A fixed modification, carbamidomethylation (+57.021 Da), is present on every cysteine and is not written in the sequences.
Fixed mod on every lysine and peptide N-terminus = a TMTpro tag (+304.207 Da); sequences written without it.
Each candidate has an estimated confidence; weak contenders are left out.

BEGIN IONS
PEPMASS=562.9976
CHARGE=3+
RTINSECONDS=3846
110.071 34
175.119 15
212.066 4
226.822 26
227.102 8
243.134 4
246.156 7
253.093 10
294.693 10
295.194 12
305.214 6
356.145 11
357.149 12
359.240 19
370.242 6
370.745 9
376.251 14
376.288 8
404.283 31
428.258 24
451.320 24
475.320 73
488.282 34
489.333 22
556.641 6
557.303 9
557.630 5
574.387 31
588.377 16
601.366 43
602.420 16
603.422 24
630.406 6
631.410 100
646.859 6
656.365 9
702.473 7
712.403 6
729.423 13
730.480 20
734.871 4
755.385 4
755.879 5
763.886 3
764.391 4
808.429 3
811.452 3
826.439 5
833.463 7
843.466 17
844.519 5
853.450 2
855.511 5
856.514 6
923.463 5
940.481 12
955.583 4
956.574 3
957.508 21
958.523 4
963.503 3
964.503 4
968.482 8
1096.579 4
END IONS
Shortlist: {"VAVGVNNQLELAR": "confident"}
Modifications: only the fixed ones; Chemical formula: C67[13C]7H128N20[15N]2O22; Monoisotopic mass: 1685.9749 Da; Error: -2.3 ppm; Bonds covered: 12 of 12; Protein match: Bifunctional protein GlmU (glmU, Q6MHV9); Protein positions: 217-229; Organism: Bdellovibrio bacteriovorus; Residues whose order the peaks leave open: none
Ion assignments: 175.119: y1, 243.134: internal-LE, 246.156: y2, 305.214: intact tag, 357.149: internal-NNQ, 359.240: y3, 376.288: a1, 404.283: b1, 475.320: b2, 488.282: y4, 557.303: y10++, 574.387: b3, 601.366: y5, 631.410: b4, 712.403: y6-NH3, 729.423: y6, 730.480: b5, 826.439: y7-NH3, 843.466: y7, 844.519: b6, 940.481: y8-NH3, 957.508: y8, 1096.579: y10-NH3

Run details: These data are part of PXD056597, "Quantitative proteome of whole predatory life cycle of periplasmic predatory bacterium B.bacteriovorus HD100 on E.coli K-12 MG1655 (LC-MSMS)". The sample comes from Bdellovibrio bacteriovorus HD100. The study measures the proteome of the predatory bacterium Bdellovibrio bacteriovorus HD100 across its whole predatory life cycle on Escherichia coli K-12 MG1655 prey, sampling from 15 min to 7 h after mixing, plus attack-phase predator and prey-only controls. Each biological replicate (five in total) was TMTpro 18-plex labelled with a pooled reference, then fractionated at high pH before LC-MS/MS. Sample conditions: strain: HD100 and K-12 MG1655; material: cell pellet; genotype: wild type; medium: Ca/HEPES buffer. The peptides result from digestion with trypsin. Acquired on Orbitrap Fusion Lumos.